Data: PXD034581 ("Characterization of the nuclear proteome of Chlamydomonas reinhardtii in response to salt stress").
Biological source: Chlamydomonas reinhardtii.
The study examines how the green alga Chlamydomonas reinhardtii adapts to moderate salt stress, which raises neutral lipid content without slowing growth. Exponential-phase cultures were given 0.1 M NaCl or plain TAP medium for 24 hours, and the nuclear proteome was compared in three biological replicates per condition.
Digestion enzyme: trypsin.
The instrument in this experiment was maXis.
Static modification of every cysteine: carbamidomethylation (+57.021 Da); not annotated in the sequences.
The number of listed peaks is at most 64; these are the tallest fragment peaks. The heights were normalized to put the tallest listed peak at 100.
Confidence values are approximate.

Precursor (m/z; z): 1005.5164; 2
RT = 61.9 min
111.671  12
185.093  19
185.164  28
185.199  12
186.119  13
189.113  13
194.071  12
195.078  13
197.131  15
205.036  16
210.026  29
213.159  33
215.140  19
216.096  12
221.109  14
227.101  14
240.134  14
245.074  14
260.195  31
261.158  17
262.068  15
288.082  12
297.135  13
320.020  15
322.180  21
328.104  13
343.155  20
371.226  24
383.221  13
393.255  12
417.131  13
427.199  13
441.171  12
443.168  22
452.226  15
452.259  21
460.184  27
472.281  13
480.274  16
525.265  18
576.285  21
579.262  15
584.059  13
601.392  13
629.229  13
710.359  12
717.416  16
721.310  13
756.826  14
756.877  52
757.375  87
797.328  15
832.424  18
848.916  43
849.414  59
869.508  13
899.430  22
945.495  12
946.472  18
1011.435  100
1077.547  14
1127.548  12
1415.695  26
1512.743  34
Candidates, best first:
- VLTPSPPGSIDDDDVLELK: 0.90
Mods: none | Formula: C88H144N20O33 | Error: -1.1 ppm | Matched intensity: 37% | Backbone bonds with an ion: 7 of 18 | Source protein: Phosphofructokinase domain-containing protein (CHLRE_06g262900v5, A8HX70) | Neutral mass: 2009.018 Da | Residues the ladder does not order: V1-L2, P4-S5, P7-D11, V15-E17, L18-K19
Peak annotations: a2 185.164, b2 213.159, y2 260.195, y3-H2O 371.226, b4-H2O 393.255, b5-H2O 480.274, y5 601.392, y14++ 756.877, y14++ iso1 757.375, y16++ 848.916, y16++ iso1 849.414, y17++ 899.430, y8 946.472, y13 1415.695, y14 1512.743